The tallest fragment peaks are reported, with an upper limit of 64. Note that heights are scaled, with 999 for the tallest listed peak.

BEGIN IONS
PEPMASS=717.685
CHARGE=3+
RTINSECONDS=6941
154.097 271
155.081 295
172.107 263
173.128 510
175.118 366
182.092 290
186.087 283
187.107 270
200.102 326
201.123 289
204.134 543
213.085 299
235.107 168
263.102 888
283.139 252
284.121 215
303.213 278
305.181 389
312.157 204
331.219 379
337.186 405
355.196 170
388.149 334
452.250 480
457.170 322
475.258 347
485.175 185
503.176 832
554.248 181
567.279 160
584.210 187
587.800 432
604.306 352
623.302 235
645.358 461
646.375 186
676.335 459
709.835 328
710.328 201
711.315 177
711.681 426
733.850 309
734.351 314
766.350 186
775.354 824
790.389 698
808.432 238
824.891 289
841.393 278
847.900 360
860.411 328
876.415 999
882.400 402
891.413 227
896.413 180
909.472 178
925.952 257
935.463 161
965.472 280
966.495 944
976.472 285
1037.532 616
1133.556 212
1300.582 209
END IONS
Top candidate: QATVGDIN[+0.9840]TERPGMLDFTGK
P(correct): 99%
Modifications: deamidation on N8
Chemical formula: C91H147N25O33S
Calculated monoisotopic mass: 2150.0314 Da
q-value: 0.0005
Measured neutral mass: 2150.033 Da
Annotated peaks:
204.134 → y2+
305.181 → y3+
452.250 → y4+
567.279 → y5+
965.472 → y9+
676.335 → y12++
733.850 → y13++
790.389 → y14++
847.900 → y15++
876.415 → y16++
925.952 → y17++
976.472 → y18++
200.102 → b2+
187.107 → y2-NH3+
182.092 → b2-H2O+
283.139 → b3-H2O+
284.121 → b3-NH3+
841.393 → b16-H2O++
172.107 → a2+
711.681 → prec-H2O+++
734.351 → y13++ isotope

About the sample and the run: Species listed for the study: Macaca mulatta and Rattus norvegicus. Sample conditions: material: dorsolateral prefrontal cortex; time: 25.3 years of age; age group: aged; extract: heat-stable fraction, total lysate (unenriched). Digest: trypsin. Mass spectrometer used: Q Exactive.